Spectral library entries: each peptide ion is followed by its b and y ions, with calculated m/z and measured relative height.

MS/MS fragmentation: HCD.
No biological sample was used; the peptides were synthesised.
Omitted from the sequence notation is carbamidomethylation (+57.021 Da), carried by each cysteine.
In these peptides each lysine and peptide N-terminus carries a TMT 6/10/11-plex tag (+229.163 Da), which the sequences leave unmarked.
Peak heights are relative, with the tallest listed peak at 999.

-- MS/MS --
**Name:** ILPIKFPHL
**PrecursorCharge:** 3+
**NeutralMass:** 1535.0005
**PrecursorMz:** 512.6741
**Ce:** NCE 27
(269.161, 140) (y2)
(343.254, 20) (b1)
(366.214, 250) (y3)
(435.774, 30) (y5++)
(456.338, 70) (b2)
(512.370, 999) (b5++)
(540.842, 30) (y7++)
(585.904, 899) (b6++)
(597.384, 20) (y8++)
(634.431, 40) (b7++)
(666.475, 10) (b4)
(702.960, 30) (b8++)

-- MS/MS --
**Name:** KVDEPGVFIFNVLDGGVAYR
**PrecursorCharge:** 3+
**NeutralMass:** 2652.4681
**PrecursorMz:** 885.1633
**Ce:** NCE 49
(175.119, 290) (y1)
(294.218, 90) (b1++)
(338.182, 60) (y2)
(343.752, 50) (b2++)
(401.265, 999) (b3++)
(409.219, 40) (y3)
(465.787, 310) (b4++)
(508.288, 20) (y4)
(514.313, 230) (b5++)
(542.824, 589) (b6++)
(565.309, 20) (y5)
(587.428, 210) (b1)
(592.358, 170) (b7++)
(622.331, 509) (y6)
(665.892, 60) (b8++)
(686.497, 50) (b2)
(722.434, 20) (b9++)
(737.358, 80) (y7)
(801.523, 430) (b3)
(850.442, 70) (y8)
(930.566, 150) (b4)
(949.510, 20) (y9)
(1027.619, 30) (b5)
(1063.553, 30) (y10)
(1084.640, 120) (b6)
(1183.709, 50) (b7)
(1210.621, 30) (y11)
(1323.706, 10) (y12)
(1330.777, 20) (b8)

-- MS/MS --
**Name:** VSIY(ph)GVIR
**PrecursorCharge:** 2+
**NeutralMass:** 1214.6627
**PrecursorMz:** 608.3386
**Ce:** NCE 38
(175.119, 999) (y1)
(288.203, 220) (y2)
(329.239, 509) (b1)
(387.271, 30) (y3)
(416.271, 180) (b2)
(444.293, 80) (y4)
(529.355, 200) (b3)
(687.323, 80) (y5)
(772.384, 110) (b4)
(800.407, 80) (y6)
(829.406, 390) (b5)
(887.439, 549) (y7)
(928.474, 430) (b6)
(1041.558, 250) (b7)

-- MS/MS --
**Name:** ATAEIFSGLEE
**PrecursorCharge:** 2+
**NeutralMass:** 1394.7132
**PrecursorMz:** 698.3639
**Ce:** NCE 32
(148.060, 60) (y1)
(277.103, 80) (y2)
(473.292, 60) (b3)
(602.335, 589) (b4)
(715.419, 999) (b5)
(862.487, 350) (b6)
(949.519, 260) (b7)
(1006.541, 869) (b8)
(1119.625, 180) (b9)

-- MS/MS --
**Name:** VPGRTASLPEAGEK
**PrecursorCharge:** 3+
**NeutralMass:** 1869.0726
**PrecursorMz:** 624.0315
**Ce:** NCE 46
(320.211, 120) (b4++)
(329.239, 999) (b1)
(370.734, 40) (b5++)
(376.276, 539) (y1)
(406.253, 20) (b6++)
(426.291, 20) (b2)
(430.240, 40) (y6++)
(449.769, 170) (b7++)
(483.313, 130) (b3)
(505.318, 100) (y2)
(506.311, 50) (b8++)
(554.837, 40) (b9++)
(562.340, 440) (y3)
(619.359, 120) (b10++)
(633.377, 549) (y4)
(654.877, 30) (b11++)
(683.388, 70) (b12++)
(694.391, 10) (y11++)
(762.419, 200) (y5)
(771.428, 160) (y13++)
(811.499, 20) (b6)
(859.472, 470) (y6)
(898.531, 60) (b7)
(972.556, 30) (y7)
(1011.615, 30) (b8)
(1059.588, 40) (y8)
(1237.710, 20) (b10)

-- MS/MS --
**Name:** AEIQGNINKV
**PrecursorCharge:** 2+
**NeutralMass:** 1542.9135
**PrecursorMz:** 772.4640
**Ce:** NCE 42
(301.207, 400) (b1)
(430.250, 999) (b2)
(475.344, 170) (y2)
(543.334, 260) (b3)
(589.387, 200) (y3)
(671.393, 200) (b4)
(702.471, 80) (y4)
(713.925, 20) (b9++)
(728.414, 120) (b5)
(816.514, 30) (y5)
(842.457, 260) (b6)
(873.536, 110) (y6)
(955.541, 50) (b7)
(1001.594, 40) (y7)
(1069.584, 50) (b8)
(1114.678, 30) (y8)
(1243.721, 20) (y9)